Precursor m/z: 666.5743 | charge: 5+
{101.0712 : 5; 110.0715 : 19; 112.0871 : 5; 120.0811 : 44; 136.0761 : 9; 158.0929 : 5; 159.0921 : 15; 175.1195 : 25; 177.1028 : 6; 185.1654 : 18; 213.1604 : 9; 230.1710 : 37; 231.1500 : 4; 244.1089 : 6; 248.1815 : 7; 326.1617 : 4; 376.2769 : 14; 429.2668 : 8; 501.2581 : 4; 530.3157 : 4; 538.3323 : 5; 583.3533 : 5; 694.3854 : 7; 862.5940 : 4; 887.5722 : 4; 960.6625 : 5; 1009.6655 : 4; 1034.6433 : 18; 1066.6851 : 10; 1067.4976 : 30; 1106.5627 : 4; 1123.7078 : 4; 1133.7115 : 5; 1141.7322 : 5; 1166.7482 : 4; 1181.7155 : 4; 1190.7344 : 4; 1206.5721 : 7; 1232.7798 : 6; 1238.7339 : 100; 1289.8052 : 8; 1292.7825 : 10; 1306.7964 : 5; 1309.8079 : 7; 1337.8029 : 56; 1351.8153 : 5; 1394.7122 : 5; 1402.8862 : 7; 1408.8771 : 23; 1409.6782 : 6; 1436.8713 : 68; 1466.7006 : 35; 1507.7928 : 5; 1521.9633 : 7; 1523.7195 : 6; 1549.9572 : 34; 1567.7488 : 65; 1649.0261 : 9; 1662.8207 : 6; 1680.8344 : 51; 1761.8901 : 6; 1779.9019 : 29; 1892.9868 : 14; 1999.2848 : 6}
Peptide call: GFFK[TMT6plex]K[TMT6plex]GDVVIVLTGWRPGSGFTNTMR
Estimated confidence: probable, 90%
Also possible: none
PTMs: a TMT 6/10/11-plex tag on K4 and a TMT 6/10/11-plex tag on K5
Monoisotopic mass: 3327.8320 Da
Error: +0.9 ppm
Backbone bonds with an ion: 12 of 25
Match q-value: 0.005
Source protein: Pyruvate kinase PKM (PKM, P14618)
Position in protein: 501-526
Protein's organism: Homo sapiens
Residues the ladder does not order: G1-K5, W15-R16, P17-M25
Peak labels: 112.09 [R-NH3 immonium] | 120.08 [F immonium] | 158.09 [y1-NH3] | 159.09 [W immonium] | 175.12 [y1] | 177.10 [a2] | 185.17 [VI-CO internal] | 213.16 [VI internal] | 230.17 [intact tag] | 244.11 [GW internal] | 501.26 [TGWR internal] | 530.32 [K[TMT6plex]GD internal] | 862.59 [FK[TMT6plex]K[TMT6plex] internal] | 887.57 [K[TMT6plex]K[TMT6plex]GD internal] | 1009.67 [FFK[TMT6plex]K[TMT6plex] internal] | 1066.69 [b5] | 1067.50 [y10] | 1123.71 [b6] | 1206.57 [y11-NH3] | 1238.73 [b7] | 1309.81 [a8] | 1337.80 [b8] | 1408.88 [a9] | 1409.68 [y12] | 1436.87 [b9] | 1466.70 [y13] | 1521.96 [a10] | 1549.96 [b10] | 1567.75 [y14] | 1649.03 [b11] | 1662.82 [y15-H2O] | 1680.83 [y15] | 1761.89 [y16-H2O] | 1779.90 [y16] | 1892.99 [y17]

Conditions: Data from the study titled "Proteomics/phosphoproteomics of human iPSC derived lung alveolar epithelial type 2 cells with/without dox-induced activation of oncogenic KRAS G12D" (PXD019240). Sample organism: Homo sapiens. Recorded for this sample: strain: iPSC line with NKX2-1 GFP and SFTPC tdTomato reporters; material: iPSC-derived alveolar epithelial type 2 cells; genotype: doxycycline-inducible KRAS G12D in AAVS1; extract: whole proteome; tmt mix: doxycycline vs vehicle. Cleaved with trypsin. The mass spectrometer was Q Exactive HF-X. The software merged each recognised isotope cluster into one peak at charge 1.